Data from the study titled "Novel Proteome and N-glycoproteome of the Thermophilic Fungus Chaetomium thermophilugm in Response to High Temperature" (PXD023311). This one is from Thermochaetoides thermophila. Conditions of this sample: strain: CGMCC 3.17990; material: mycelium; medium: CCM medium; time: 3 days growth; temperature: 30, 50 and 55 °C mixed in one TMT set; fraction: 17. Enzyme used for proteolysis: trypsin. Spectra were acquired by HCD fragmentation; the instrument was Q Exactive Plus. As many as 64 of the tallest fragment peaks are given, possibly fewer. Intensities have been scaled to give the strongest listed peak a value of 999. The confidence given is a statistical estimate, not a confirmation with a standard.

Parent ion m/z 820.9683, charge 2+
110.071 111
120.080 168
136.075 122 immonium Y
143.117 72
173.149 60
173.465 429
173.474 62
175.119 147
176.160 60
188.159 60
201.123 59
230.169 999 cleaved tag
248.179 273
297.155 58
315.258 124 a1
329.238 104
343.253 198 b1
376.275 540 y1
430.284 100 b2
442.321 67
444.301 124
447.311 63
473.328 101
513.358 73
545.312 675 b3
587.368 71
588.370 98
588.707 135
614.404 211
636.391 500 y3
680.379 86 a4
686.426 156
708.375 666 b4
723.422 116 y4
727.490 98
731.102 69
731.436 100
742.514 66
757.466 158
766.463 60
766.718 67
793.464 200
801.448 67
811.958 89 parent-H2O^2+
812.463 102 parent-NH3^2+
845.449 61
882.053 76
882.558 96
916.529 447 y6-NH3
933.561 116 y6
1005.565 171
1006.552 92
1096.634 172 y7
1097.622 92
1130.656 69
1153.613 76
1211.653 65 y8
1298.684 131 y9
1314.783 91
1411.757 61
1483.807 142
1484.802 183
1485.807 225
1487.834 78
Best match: [TMT6plex]-LSDYLPSPYK[TMT6plex]
Probability correct: 0.99
Formula: C72[13C]8H123N13[15N]2O21 | Theoretical neutral mass: 1639.9227 Da | Error: -0.4 ppm | Bonds covered: 7 of 9 | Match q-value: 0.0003 | Protein match: quinol--cytochrome-c reductase (CTHT_0059510, G0SES2) | Protein positions: 161-170 | Protein's organism: Chaetomium thermophilum